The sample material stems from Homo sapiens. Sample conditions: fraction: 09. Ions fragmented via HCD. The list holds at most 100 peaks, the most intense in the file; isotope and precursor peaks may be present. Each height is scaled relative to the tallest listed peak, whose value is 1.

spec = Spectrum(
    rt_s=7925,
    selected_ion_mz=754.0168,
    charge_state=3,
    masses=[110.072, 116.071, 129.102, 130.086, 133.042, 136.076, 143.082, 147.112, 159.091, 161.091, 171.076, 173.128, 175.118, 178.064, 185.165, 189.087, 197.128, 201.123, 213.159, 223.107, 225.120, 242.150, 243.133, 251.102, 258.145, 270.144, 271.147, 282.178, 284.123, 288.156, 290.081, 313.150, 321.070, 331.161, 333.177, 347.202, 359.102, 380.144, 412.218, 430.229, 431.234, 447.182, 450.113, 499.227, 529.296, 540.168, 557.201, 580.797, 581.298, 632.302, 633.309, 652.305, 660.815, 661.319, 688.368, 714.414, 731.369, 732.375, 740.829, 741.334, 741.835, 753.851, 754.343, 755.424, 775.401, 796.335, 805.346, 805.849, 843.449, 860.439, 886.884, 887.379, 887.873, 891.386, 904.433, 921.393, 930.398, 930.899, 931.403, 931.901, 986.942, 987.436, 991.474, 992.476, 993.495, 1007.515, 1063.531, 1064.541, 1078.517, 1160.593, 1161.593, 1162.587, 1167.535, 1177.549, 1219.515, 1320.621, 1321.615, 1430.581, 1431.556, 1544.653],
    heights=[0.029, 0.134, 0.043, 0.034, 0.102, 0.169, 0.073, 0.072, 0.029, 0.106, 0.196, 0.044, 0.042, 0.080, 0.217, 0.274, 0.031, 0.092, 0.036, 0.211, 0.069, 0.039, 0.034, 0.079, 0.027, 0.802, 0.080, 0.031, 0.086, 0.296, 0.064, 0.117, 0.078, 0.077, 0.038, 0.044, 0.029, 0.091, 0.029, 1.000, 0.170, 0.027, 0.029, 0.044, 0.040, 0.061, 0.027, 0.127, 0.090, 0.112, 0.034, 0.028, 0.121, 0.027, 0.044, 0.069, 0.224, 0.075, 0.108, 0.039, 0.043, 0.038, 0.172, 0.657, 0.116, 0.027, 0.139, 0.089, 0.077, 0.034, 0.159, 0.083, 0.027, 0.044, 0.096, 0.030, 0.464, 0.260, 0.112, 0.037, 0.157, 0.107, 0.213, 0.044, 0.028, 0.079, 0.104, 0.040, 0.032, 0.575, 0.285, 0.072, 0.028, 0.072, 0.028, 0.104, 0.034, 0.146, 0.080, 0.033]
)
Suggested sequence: STVISYEC(+57.02)C(+57.02)PGYEKVPGEKG
Confidence: 75%
Other possibilities: STVISYEC(+57.02)C(+57.02)PGYEKVGPEKG 20%
Neutral mass: 2259.029 Da
Fragment ions for the leading candidate:
  133.042 imm. C(cam)
  136.076 imm. Y
  161.091 a2+
  171.076 b2-H2O+
  173.128 int TV-CO
  185.165 int VI-CO
  189.087 b2+
  197.128 int VP
  201.123 int TV
  213.159 int VI
  223.107 int SY-CO
  251.102 int SY
  258.145 int EK
  270.144 b3-H2O+
  271.147 b3-H2O+ iso1
  284.123 int PGE
  288.156 b3+
  290.081 int EC(+57.02)
  321.070 int C(+57.02)C(+57.02)
  333.177 y3+
  380.144 int SYE
  412.218 int PGEK
  450.113 int EC(+57.02)C(+57.02)
  580.797 y11++
  581.298 y11++ iso1
  652.305 y12-NH3++
  660.815 y12++
  661.319 y12++ iso1
  714.414 y7+
  740.829 y13++
  741.334 y13++ iso1
  741.835 y13++ iso2
  805.346 y14++
  805.849 y14++ iso1
  843.449 y8+
  886.884 y15++
  887.379 y15++ iso1
  921.393 y16-H2O++
  930.398 y16++
  930.899 y16++ iso1
  931.403 y16++ iso2
  931.901 y16++ iso3
  986.942 y17++
  987.436 y17++ iso1
  1063.531 y10+
  1064.541 y10+ iso1
  1160.593 y11+
  1161.593 y11+ iso1
  1162.587 y11+ iso2
  1320.621 y12+
  1321.615 y12+ iso1